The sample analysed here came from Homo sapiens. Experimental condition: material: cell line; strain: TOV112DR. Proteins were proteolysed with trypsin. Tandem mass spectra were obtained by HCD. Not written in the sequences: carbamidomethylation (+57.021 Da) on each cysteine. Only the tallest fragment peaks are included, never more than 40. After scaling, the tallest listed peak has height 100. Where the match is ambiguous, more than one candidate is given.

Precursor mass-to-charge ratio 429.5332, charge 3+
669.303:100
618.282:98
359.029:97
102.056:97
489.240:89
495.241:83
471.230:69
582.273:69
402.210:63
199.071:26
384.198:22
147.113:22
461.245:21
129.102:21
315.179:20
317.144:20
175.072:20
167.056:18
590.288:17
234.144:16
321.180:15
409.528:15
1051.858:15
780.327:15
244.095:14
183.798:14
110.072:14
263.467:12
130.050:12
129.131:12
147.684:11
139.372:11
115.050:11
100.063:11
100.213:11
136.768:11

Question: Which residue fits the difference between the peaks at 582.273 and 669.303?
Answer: Gap: 87.030 | Match: serine (S) | Residue mass: 87.032

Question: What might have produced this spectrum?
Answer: RSASSESSSSSSK
Assignment confidence: near certain

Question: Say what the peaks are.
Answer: 102.056: E immonium, 129.102: y1-H2O, 147.113: y1, 175.072: int. SS, 234.144: y2, 315.179: b3, 321.180: y3, 384.198: b4-H2O, 402.210: b4, 461.245: a5, 471.230: b5-H2O, 489.240: b5, 495.241: y5, 582.273: y6, 590.288: a6, 618.282: b6, 669.303: y7, 780.327: y8-H2O

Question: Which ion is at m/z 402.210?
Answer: m/z 402.210 corresponds to b4, i.e. the first 4 residues (RSAS), charge 1+.

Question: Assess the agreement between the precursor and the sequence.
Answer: Calculated m/z: 429.5321; error: +2.5 ppm.